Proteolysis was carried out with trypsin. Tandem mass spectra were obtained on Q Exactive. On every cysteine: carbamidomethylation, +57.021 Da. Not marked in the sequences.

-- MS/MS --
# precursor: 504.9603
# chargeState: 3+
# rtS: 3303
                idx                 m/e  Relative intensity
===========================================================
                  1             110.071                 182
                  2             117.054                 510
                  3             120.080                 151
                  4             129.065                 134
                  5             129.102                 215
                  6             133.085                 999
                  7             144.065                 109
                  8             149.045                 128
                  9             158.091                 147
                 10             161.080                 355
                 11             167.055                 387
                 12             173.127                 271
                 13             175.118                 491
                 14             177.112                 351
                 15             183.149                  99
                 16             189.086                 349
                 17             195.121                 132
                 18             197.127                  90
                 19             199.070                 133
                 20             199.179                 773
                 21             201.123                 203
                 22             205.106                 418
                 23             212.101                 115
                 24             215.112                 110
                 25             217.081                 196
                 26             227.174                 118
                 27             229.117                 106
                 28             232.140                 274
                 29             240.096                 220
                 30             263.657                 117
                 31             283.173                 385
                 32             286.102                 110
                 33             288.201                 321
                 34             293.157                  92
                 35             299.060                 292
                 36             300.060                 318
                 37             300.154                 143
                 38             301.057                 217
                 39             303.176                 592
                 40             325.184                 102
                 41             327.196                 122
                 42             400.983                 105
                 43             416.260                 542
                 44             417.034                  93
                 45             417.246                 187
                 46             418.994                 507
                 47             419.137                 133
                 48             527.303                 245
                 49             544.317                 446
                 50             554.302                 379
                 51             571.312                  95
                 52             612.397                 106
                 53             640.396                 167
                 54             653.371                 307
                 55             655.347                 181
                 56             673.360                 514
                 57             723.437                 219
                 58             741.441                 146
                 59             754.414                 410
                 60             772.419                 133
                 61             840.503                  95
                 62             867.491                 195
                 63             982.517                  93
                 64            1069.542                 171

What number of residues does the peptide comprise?
The peptide has 14 residues.

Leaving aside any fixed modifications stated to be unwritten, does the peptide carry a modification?
No reportable modification.

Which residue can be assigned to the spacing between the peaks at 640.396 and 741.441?
The separation is 101.045, consistent with threonine (T) at residue mass 101.048.

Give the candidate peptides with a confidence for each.
KVLEGITVEQLAGR [firm]

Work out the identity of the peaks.
158.091 y1-NH3 | 175.118 y1 | 215.112 y2-NH3 | 232.140 y2 | 300.154 internal LEG | 303.176 y3 | 416.260 y4 | 544.317 y5 | 640.396 b6 | 655.347 y6-H2O | 673.360 y6 | 723.437 b7-H2O | 741.441 b7 | 754.414 y7-H2O | 772.419 y7 | 840.503 b8

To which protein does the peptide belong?
Putative HTH-type transcriptional regulator, rrf2 family (NITMOv2_0333, A0A0K2G719), residues 122 to 135.

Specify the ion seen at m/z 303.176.
Peak at m/z 303.176, assigned y3: the last 3 residues (AGR), charge 1+.

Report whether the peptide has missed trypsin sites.
1; cleavage was missed after K1.